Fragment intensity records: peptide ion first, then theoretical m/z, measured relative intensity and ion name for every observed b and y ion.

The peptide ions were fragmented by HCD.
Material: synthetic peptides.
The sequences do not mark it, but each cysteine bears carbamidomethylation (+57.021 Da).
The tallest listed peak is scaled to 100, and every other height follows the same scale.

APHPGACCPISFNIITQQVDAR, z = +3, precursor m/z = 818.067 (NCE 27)
```
169.0972|2.0 <b2>
175.1190|7.0 <y1>
246.1561|21.0 <y2>
306.1561|6.0 <b3>
358.6879|4.0 <y6^2>
361.1830|16.0 <y3>
409.2118|5.0 <y7^2>
426.1680|6.0 <b8^2>
460.2514|13.0 <y4>
465.7538|5.0 <y8^2>
474.6944|7.0 <b9^2>
522.2958|2.0 <y9^2>
531.2364|9.0 <b10^2>
574.7524|13.0 <b11^2>
588.3100|23.0 <y5>
648.2866|11.0 <b12^2>
691.2980|9.0 <b7>
705.3081|39.0 <b13^2>
716.3686|34.0 <y6>
761.8501|44.0 <b14^2>
817.4163|99.0 <y7>
851.3287|15.0 <b8>
868.9160|6.0 <b16^2>
930.5003|100.0 <y8>
932.9453|3.0 <b17^2>
996.9851|3.0 <y17^2>
1043.5844|20.0 <y9>
1061.4656|19.0 <b10>
1074.0222|2.0 <y19^2>
1148.4976|11.0 <b11>
1157.6273|18.0 <y10>
1295.5659|6.0 <b12>
1304.6957|8.0 <y11>
1391.7278|13.0 <y12>
1409.6089|6.0 <b13>
1522.6930|6.0 <b14>
```

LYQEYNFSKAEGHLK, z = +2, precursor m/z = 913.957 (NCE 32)
```
147.1128|29.7 <y1>
260.1969|49.4 <y2>
277.1547|67.0 <b2>
397.2558|24.2 <y3>
405.2133|83.5 <b3>
454.2773|74.7 <y4>
508.7798|7.7 <y9^2>
534.2559|51.7 <b4>
583.3198|38.5 <y5>
647.3329|30.8 <y11^2>
654.3569|86.8 <y6>
697.3192|12.1 <b5>
711.8542|23.1 <y12^2>
775.8835|54.9 <y13^2>
782.4519|43.9 <y7>
784.3624|26.4 <b13^2>
840.9045|12.1 <b14^2>
857.4152|62.6 <y14^2>
869.4839|89.0 <y8>
958.4305|12.1 <b7>
1016.5524|67.0 <y9>
1130.5953|100.0 <y10>
1293.6586|96.7 <y11>
1373.6372|13.2 <b11>
1422.7012|62.6 <y12>
1430.6587|11.0 <b12>
1550.7598|16.5 <y13>
1567.7175|8.8 <b13>
```

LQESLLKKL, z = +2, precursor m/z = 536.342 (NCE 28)
```
132.1019|24.0 <y1>
242.1499|66.0 <b2>
260.1969|24.0 <y2>
371.1925|12.0 <b3>
388.2918|13.0 <y3>
415.7709|8.0 <y7^2>
458.2245|4.0 <b4>
470.7949|24.0 <b8^2>
479.8002|49.0 <y8^2>
501.3759|6.0 <y4>
571.3086|6.0 <b5>
614.4600|5.0 <y5>
701.4920|26.0 <y6>
830.5346|100.0 <y7>
958.5931|13.0 <y8>
```